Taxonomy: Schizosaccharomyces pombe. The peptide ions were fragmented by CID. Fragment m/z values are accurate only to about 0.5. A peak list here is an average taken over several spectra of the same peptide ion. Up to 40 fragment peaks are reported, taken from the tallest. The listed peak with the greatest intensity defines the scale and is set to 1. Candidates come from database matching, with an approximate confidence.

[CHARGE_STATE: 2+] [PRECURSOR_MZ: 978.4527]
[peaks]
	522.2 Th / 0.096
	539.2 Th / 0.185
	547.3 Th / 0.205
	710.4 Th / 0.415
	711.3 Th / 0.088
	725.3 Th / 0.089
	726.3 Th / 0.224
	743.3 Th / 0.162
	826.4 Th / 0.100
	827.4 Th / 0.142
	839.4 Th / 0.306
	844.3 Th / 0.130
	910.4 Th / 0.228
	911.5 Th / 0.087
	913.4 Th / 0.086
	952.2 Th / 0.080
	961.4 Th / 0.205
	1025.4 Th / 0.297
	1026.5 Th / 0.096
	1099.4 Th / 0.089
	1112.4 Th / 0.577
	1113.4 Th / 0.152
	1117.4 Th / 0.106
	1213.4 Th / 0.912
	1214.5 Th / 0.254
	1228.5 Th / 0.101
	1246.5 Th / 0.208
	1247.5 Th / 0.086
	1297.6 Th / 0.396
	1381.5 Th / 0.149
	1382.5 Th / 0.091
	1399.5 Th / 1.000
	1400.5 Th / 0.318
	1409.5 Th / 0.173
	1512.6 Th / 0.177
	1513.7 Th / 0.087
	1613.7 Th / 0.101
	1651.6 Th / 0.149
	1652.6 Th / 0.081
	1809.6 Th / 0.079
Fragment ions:
  547.3 y5
  710.4 y6
  839.4 y7
  910.4 y8
  1025.4 y9
  1112.4 y10
  1213.4 y11
  1399.5 y12
  1512.6 y13
  1613.7 y14
  743.3 b6
  844.3 b7
  1117.4 b10
  1246.5 b11
  1409.5 b12
  1651.6 b14
  1809.6 b16
  1381.5 y12-H2O
  539.2 b5-H2O
  725.3 b6-H2O
  726.3 b6-NH3
  826.4 b7-H2O
  827.4 b7-NH3
  913.4 b8-H2O
  1099.4 b10-H2O
  1228.5 b11-H2O
  711.3 y6+i
  911.5 y8+i
  1026.5 y9+i
  1113.4 y10+i
  1214.5 y11+i
  1247.5 b11+i
  1400.5 y12+i
  1513.7 y13+i
  1652.6 b14+i
Candidates, best first:
- DNLTLWTSDAEYNQSAK - firm, 99%
Formula: C84H126N22O32 | Calculated monoisotopic mass: 1954.8908 Da | Share of listed intensity explained: 90% | Backbone bonds with an ion: 12 of 16